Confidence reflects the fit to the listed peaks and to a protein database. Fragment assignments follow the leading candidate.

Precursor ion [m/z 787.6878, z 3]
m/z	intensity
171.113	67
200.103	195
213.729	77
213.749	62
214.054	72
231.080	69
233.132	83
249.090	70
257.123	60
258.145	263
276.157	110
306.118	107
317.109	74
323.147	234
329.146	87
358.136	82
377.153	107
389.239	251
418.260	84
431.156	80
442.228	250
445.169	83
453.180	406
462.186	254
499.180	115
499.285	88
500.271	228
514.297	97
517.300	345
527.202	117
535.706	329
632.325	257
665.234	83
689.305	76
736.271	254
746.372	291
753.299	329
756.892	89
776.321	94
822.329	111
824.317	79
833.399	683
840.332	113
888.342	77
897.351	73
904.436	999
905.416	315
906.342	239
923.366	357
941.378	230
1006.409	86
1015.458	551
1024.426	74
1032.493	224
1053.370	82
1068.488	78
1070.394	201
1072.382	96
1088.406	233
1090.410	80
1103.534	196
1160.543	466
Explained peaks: 171.113 -> internal IG, 200.103 -> internal AQ, 231.080 -> internal TM[Oxidation]-18, 249.090 -> internal TM[Oxidation], 257.123 -> internal GAQ, 258.145 -> y2-18, 276.157 -> y2, 306.118 -> b3-17, 317.109 -> internal SND, 323.147 -> b3, 358.136 -> internal NDQ, 377.153 -> b7^2, 389.239 -> y3, 445.169 -> internal SNDQ, 462.186 -> b9-18^2, 499.285 -> y4-18, 500.271 -> y4-17, 517.300 -> y4, 535.706 -> b10-18^2, 632.325 -> y5, 665.234 -> b6-17, 689.305 -> b7-64, 736.271 -> b7-17, 746.372 -> y6, 753.299 -> b7, 822.329 -> b8-18, 833.399 -> y7, 840.332 -> b8, 904.436 -> y8, 923.366 -> b9-18, 941.378 -> b9, 1032.493 -> y9, 1070.394 -> b10-18, 1088.406 -> b10, 1103.534 -> y10
Top candidate: QGHPM[Oxidation]DASTM[Oxidation]IGAQASNDQLEK [99%]
Mods: oxidation on M5 and oxidation on M10
Molecular formula: C94H153N29O38S2
Calculated monoisotopic mass: 2360.0373 Da
Precursor error: +1.8 ppm
Backbone bonds with an ion: 14 of 21
Stretches of unproven order: Q1-H3, P4-A7, I11-G12, E21-K22

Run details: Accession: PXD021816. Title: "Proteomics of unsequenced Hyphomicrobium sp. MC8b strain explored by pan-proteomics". The sample was sourced from Hyphomicrobium sp. MC8b. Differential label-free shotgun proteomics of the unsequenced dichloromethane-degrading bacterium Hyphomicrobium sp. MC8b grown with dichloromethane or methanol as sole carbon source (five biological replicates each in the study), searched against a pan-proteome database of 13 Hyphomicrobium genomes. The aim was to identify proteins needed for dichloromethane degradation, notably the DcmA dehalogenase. Sample details: strain: MC8b; material: cells; medium: mineral minimal medium; time: exponential phase; genome: PRJEB40967. Enzymatic digestion was performed using trypsin. Acquisition instrument: Q Exactive HF.